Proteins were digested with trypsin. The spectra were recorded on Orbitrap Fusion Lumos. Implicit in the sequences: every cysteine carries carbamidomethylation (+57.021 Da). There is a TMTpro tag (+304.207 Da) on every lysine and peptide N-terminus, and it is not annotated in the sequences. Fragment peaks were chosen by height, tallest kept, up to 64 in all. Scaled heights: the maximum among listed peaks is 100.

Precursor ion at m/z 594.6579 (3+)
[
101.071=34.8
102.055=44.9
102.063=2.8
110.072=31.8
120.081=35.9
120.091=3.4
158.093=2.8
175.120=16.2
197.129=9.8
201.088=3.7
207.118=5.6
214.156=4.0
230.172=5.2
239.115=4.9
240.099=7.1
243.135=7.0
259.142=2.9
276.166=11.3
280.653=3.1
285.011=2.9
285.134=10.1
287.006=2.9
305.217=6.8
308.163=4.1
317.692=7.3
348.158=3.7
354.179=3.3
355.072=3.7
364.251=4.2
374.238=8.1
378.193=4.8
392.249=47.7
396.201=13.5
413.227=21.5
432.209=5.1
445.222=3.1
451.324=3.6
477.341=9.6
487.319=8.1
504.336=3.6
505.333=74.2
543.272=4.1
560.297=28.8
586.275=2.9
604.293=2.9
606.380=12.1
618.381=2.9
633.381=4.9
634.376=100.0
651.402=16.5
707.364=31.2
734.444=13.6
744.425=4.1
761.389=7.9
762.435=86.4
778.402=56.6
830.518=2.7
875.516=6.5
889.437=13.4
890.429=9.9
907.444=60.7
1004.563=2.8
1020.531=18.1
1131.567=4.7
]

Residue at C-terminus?
Arginine (R).

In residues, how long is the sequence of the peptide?
It has 12 residues.

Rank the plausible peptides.
SLEQIEAFFHTR (very strong, 99%)

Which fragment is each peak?
175.120: y1 | 276.166: y2 | 413.227: y3 | 207.118: y3++ | 560.297: y4 | 280.653: y4++ | 707.364: y5 | 778.402: y6 | 907.444: y7 | 1020.531: y8 | 392.249: b1 | 505.333: b2 | 634.376: b3 | 762.435: b4 | 875.516: b5 | 1004.563: b6 | 158.093: y1-NH3 | 259.142: y2-NH3 | 396.201: y3-NH3 | 543.272: y4-NH3 | 889.437: y7-H2O | 445.222: y7-H2O++ | 1131.567: y9-NH3 | 487.319: b2-H2O | 744.425: b4-H2O | 364.251: a1 | 477.341: a2 | 606.380: a3 | 734.444: a4 | 201.088: int. EA | 239.115: int. HT | 243.135: int. LE | 285.134: int. FH | 348.158: int. EAF | 101.071: imm(Q) | 102.055: imm(E) | 110.072: imm(H) | 120.081: imm(F) | 305.217: whole tag

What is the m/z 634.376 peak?
Peak at m/z 634.376, assigned b3: the first 3 residues (SLE), charge 1+.

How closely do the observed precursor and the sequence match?
The computed m/z is 594.6550; the error is therefore +4.8 ppm.